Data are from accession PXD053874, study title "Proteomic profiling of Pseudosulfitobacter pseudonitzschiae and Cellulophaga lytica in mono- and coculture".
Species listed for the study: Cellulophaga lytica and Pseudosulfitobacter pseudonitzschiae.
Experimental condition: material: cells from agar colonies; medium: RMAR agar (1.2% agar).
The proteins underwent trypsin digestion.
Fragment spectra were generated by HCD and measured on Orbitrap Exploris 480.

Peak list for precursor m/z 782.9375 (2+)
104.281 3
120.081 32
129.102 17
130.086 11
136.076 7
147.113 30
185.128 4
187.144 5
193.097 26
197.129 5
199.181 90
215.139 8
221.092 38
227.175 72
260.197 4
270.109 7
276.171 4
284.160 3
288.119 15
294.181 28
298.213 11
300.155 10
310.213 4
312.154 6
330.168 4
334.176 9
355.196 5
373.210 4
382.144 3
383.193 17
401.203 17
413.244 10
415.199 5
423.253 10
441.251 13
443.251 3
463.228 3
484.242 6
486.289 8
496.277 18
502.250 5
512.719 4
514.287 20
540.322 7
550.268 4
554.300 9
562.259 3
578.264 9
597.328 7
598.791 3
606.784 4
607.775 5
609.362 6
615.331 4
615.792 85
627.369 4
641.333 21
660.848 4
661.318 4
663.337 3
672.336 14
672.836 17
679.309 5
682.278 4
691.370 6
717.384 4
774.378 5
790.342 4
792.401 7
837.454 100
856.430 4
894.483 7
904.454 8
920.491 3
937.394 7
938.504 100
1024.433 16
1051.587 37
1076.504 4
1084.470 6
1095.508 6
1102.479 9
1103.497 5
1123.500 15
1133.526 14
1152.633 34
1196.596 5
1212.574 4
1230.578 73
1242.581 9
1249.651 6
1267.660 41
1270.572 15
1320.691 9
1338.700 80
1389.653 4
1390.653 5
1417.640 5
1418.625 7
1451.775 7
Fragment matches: 129.10 y1-H2O, 130.09 y1-NH3, 136.08 imm(Y), 147.11 y1, 185.13 int(LA), 187.14 int(TI-CO), 197.13 int(PV), 199.18 a2, 215.14 int(TI), 227.18 b2, 260.20 y2, 270.11 int(ADT-H2O), 284.16 int(PVS), 288.12 int(ADT), 298.21 b3, 300.16 int(LAD), 312.15 int(DTI-H2O), 330.17 int(DTI), 382.14 int(SMY), 401.20 int(LADT), 413.24 b4, 415.20 int(PVSM), 486.29 a5, 496.28 b5-H2O, 514.29 b5, 554.30 y4, 578.26 int(PVSMY), 609.36 b6-H2O, 627.37 b6, 641.33 y5, 660.85 y12-H2O²⁺, 717.38 y13-H2O²⁺, 837.45 y7, 920.49 y8-H2O, 938.50 y8, 1051.59 y9, 1152.63 y10, 1249.65 y11-H2O, 1267.66 y11, 1320.69 y12-H2O, 1338.70 y12, 1451.78 y13
Best candidate: ILADTITPVSMYLK
How sure: very strong, 99%
Other candidates: nothing close
Molecular formula: C72H121N15O21S
Precursor mass error: +1.4 ppm
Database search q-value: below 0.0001
Source protein: Anthranilate synthase component 1 (Celly_0544, F0RA50)
Species: Cellulophaga lytica